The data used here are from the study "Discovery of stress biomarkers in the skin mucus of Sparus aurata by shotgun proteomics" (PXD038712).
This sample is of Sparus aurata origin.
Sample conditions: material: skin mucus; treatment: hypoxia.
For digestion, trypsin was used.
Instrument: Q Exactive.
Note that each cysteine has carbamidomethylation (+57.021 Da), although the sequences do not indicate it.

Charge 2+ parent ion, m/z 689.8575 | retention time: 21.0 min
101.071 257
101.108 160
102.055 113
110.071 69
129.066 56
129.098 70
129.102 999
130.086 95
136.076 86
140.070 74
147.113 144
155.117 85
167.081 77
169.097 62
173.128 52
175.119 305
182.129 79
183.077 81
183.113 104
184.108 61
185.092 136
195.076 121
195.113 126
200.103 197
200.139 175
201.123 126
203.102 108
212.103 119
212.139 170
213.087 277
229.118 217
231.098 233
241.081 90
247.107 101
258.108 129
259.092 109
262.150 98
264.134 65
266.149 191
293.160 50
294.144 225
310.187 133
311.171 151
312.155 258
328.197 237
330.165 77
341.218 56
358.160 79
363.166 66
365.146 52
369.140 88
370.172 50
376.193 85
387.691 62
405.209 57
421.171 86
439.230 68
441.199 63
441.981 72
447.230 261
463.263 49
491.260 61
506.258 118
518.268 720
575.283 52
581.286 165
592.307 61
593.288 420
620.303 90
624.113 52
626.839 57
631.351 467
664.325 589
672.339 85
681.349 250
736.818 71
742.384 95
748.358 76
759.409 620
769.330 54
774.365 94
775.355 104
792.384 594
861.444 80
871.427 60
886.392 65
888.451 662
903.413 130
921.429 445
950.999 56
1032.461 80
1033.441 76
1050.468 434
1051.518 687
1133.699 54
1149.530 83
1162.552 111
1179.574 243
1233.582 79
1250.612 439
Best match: KAQYEQIAANSR
P(correct): 99%
Other candidates: n/a
Modified residues: none; Calculated monoisotopic mass: 1377.7001 Da; Source protein: Keratin 5 (LOC115584555, A0A671UA90); Location: 331-342; Organism: Sparus aurata; Precursor neutral mass: 1377.700 Da; Specificity: one end was not made by the enzyme; Order not shown by the fragments: none
Labelled peaks: 175.12 = y1 +R, 262.15 = y2 +S, 376.19 = y3 +N, 447.23 = y4 +A, 518.27 = y5 +A, 631.35 = y6 +I, 759.41 = y7 +Q, 888.45 = y8 +E, 1051.52 = y9 +Y, 1179.57 = y10 +Q, 1250.61 = y11 +A, 200.14 = b2 +KA, 328.20 = b3 +Q, 491.26 = b4 +Y, 620.30 = b5 +E, 748.36 = b6 +Q, 861.44 = b7 +I, 742.38 = y7-NH3, 871.43 = y8-NH3, 1162.55 = y10-NH3, 581.29 = y10-H2O^2+, 1233.58 = y11-NH3, 182.13 = b2-H2O, 183.11 = b2-NH3, 310.19 = b3-H2O, 311.17 = b3-NH3, 101.11 = a1, 463.26 = a4, 592.31 = a5, 681.35 = precursor-NH3^2+, 200.10 = int. AQ, 258.11 = int. EQ, 363.17 = int. AQY, 421.17 = int. QYE, 101.07 = immonium Q, 102.06 = immonium E, 136.08 = immonium Y